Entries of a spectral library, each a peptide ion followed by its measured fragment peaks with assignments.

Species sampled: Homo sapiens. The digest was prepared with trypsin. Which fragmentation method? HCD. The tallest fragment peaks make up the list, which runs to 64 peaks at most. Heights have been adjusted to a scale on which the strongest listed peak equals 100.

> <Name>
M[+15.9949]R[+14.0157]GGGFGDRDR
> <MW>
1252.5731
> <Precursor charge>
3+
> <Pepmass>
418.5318
#m/z,Intensität (%),Zuordnung
87.056,2.25,
101.095,1.17,
104.053,1.62,immonium M
110.072,2.26,
112.087,5.06,immonium R-NH3
115.051,1.58,
115.087,4.82,
120.081,18.40,immonium F
129.102,2.36,
136.076,4.27,
140.082,3.01,
149.024,22.56,
167.034,2.38,
175.119,14.05,y1+
223.628,11.16,y3++
272.135,1.36,y2-H2O+
272.654,3.78,
290.146,2.82,y2+
301.137,2.01,b2-NH3+
304.652,1.35,
323.521,1.57,
328.198,1.34,
345.165,1.21,
355.228,2.28,
359.173,1.29,
363.844,1.34,
364.178,2.01,
369.520,3.23,y10+++
372.844,2.46,
381.513,1.27,
383.192,2.31,
385.519,2.21,
387.524,3.53,
388.191,21.77,
391.190,1.23,
391.519,4.57,
396.851,1.75,
397.199,100.00,precursor-CH4SO+++
403.185,1.17,y7-NH3++
412.860,2.77,precursor-NH3+++
413.189,2.01,
425.225,3.73,b5-CH4SO+
429.221,1.79,y3-NH3+
440.208,1.54,y8++
444.248,1.29,
468.718,13.38,y9++
472.246,1.43,
473.228,1.34,
484.779,2.14,
489.224,2.48,b5+
503.231,1.17,
508.239,6.41,
517.244,6.67,
531.737,2.76,
540.240,1.64,b10++
544.239,2.21,
549.245,1.50,
558.264,1.18,
572.295,1.48,b6-CH4SO+
580.273,1.34,
601.269,7.60,y5-NH3+
606.301,2.93,
636.307,1.82,
744.343,2.91,b8-CH4SO+
Posterior probability: 0.99

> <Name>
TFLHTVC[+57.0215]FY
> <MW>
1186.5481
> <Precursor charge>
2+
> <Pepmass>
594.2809
#m/z,Intensität (%),Zuordnung
86.097,8.20,immonium L/I
91.054,1.15,
92.789,1.69,
110.072,12.56,immonium H
120.081,100.00,immonium F
123.044,3.51,
133.043,16.52,immonium C(cam)
133.052,1.30,
136.076,39.82,immonium Y
147.044,1.59,
165.042,1.15,
165.055,25.42,
182.082,46.90,y1+
217.097,1.78,
221.106,1.43,internal HT-H2O
221.129,19.19,a2+
239.094,1.31,
239.114,3.06,internal HT
249.124,6.67,b2+
251.149,1.95,internal LH
263.084,1.17,
280.112,7.70,internal C[+57.0215]F-CO
283.144,1.33,
285.009,4.61,
299.061,1.45,
308.107,6.35,internal C[+57.0215]F
329.150,20.62,y2+
334.189,1.24,internal LHT-H2O
336.197,3.47,
352.200,1.41,internal LHT
355.072,8.94,
357.068,1.85,
358.710,4.64,
375.702,1.53,
384.708,1.64,
407.206,1.35,
416.215,3.80,
430.210,3.30,b7++
451.265,1.25,internal LHTV
471.273,4.04,a4+
489.180,3.36,y3+
498.211,3.86,internal HTVC[+57.0215]
499.268,9.16,b4+
582.302,5.24,b5-H2O+
600.315,11.46,b5+
611.292,1.40,
653.364,1.17,
663.358,3.17,
671.393,1.86,a6+
681.375,15.37,b6-H2O+
699.381,12.83,b6+
712.335,1.11,
716.407,3.91,
750.384,1.46,
758.362,1.35,
768.406,11.14,
831.423,7.02,a7+
841.406,6.63,b7-H2O+
842.393,3.32,
859.413,26.29,b7+
915.469,3.33,
916.459,1.22,
978.478,1.70,
1006.486,7.14,b8+
Posterior probability: 0.99